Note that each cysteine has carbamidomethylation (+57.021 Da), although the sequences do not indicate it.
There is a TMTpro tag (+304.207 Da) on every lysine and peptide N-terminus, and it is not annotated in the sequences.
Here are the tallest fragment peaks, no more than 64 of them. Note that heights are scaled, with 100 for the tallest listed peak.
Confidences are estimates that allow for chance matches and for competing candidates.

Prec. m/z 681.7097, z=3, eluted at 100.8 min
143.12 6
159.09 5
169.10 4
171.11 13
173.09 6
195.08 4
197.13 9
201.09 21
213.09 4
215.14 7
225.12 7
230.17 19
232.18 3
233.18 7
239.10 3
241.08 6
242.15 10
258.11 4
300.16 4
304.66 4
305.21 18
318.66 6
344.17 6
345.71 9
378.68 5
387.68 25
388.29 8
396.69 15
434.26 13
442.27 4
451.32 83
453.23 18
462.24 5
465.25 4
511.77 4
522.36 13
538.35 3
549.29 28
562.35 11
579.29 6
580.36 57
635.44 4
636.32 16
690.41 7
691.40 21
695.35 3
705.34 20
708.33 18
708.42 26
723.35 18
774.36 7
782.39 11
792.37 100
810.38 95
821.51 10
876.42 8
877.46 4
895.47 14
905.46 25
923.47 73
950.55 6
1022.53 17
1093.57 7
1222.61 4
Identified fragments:
| m/z | ion |
|---|---|
| 451.32 | y1 |
| 580.36 | y2 |
| 708.42 | y3 |
| 821.51 | y4 |
| 950.55 | y5 |
| 434.26 | b1 |
| 549.29 | b2 |
| 636.32 | b3 |
| 723.35 | b4 |
| 810.38 | b5 |
| 923.47 | b6 |
| 1022.53 | b7 |
| 1093.57 | b8 |
| 1222.61 | b9 |
| 562.35 | y2-H2O |
| 690.41 | y3-H2O |
| 691.40 | y3-NH3 |
| 345.71 | y3-H2O++ |
| 705.34 | b4-H2O |
| 792.37 | b5-H2O |
| 905.46 | b6-H2O |
| 695.35 | a4 |
| 782.39 | a5 |
| 895.47 | a6 |
| 143.12 | internal-VA-CO |
| 171.11 | internal-VA |
| 173.09 | internal-AE-CO |
| 201.09 | internal-AE |
| 242.15 | internal-LQ |
| 258.11 | internal-QE |
| 300.16 | internal-VAE |
| 305.21 | tag ion |
Candidate sequences:
#1 EDSSSLVAELQEK [confident, 99%]
PTMs: only the fixed ones; Calculated monoisotopic mass: 2042.1029 Da; Precursor mass error: +2.2 ppm; Matched intensity: 76%; Bond coverage: 12 of 12; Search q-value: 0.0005; Organism: Rattus norvegicus; Residues the ladder does not order: none

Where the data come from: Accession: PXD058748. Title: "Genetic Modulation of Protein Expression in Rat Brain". Sample: Rattus norvegicus. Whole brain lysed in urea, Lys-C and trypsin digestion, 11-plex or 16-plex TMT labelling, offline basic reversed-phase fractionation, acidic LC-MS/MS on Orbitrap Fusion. Digestion enzyme: trypsin. These are HCD spectra acquired on Orbitrap Fusion.